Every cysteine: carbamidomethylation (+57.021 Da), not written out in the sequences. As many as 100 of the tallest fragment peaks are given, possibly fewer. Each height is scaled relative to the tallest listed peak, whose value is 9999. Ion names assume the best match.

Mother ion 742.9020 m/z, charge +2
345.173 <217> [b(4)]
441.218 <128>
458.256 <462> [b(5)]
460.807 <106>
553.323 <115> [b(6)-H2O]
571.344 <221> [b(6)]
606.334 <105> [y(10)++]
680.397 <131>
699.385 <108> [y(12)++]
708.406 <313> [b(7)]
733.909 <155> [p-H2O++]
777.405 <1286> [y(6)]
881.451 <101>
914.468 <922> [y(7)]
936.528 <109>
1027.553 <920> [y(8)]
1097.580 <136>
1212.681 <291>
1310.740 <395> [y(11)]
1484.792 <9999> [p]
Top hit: SSVAIIHPQYLEK 0.99
Molecular formula: C68H109N17O20
Precursor mass error: -9.4 ppm
Matched intensity: 94%
Bond coverage: 7 of 12
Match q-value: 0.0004
Protein match: acetylglutamate kinase (PDIGIT_LOCUS1406, A0A9W4U2T4)
Residues: 311-323
Peptide ends: one end was not made by the enzyme
Order not fixed by the main ion series: P8-K13

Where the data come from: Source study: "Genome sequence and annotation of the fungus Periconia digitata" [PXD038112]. Organism: Periconia digitata. Proteolysis: trypsin. Instrument used: timsTOF Pro.